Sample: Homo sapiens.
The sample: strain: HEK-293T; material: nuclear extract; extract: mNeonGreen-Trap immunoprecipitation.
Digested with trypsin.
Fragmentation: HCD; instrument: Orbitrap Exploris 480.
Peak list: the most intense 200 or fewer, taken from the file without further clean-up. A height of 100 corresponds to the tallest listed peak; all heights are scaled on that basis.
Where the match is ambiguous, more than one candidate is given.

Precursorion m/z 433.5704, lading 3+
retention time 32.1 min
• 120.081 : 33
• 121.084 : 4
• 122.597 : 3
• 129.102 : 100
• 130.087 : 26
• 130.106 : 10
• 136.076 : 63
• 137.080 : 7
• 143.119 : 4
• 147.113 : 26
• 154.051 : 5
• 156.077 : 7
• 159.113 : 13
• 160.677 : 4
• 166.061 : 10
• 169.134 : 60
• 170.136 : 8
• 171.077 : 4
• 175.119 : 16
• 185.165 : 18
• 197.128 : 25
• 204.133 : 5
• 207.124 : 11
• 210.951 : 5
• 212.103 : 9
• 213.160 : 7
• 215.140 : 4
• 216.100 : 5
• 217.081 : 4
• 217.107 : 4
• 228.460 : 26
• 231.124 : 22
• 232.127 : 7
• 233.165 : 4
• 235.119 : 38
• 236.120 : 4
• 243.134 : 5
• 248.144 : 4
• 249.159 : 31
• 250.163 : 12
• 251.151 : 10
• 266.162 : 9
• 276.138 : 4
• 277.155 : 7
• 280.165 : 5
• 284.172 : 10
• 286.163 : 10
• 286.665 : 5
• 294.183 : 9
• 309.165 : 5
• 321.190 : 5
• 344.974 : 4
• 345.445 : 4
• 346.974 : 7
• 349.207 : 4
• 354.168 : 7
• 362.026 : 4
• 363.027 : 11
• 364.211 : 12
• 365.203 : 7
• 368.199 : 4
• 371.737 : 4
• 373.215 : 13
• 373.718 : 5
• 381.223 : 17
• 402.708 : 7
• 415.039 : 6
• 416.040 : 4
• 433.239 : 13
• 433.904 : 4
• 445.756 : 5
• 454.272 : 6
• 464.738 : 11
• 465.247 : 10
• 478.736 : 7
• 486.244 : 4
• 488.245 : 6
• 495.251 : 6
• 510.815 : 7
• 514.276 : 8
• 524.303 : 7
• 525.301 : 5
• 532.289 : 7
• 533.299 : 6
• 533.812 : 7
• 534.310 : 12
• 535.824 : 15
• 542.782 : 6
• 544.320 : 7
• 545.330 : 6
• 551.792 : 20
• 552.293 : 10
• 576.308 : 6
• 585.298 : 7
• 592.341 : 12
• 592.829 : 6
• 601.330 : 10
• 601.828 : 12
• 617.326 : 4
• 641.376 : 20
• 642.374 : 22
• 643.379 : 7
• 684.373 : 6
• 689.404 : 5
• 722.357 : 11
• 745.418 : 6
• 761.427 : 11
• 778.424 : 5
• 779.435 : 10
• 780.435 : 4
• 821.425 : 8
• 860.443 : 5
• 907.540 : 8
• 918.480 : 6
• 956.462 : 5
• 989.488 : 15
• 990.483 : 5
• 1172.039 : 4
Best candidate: PVIEDARHPHK
Estimated probability: 99%
Alternative assignments: none
Monoisotopic mass: 1297.6891 Da | Precursor mass error: +0.2 ppm | Explained intensity: 34% | Bonds covered: 8 of 10 | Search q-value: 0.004 | Protein: rRNA 2'-O-methyltransferase fibrillarin (FBL, P22087) | Position in protein: 212-222 | Species: Homo sapiens | Order not fixed by the main ion series: A6-H8
Fragment ions: y1-H2O+ (129.102) | y1-NH3+ (130.087) | y1-H2O+ iso1 (130.106) | y1+ (147.113) | a2+ (169.134) | a2+ iso1 (170.136) | b2+ (197.128) | y2-H2O+ (266.162) | y2+ (284.172) | internal ARH (365.203) | y9+++ (368.199) | y6++ (373.215) | y6++ iso1 (373.718) | y3+ (381.223) | y8-H2O++ (486.244) | y8++ (495.251) | y9-H2O++ (542.782) | y9++ (551.792) | y9++ iso1 (552.293) | y10++ (601.330) | y10++ iso1 (601.828) | y6+ (745.418) | y7+ (860.443) | b8+ (918.480) | y8+ (989.488) | y8+ iso1 (990.483)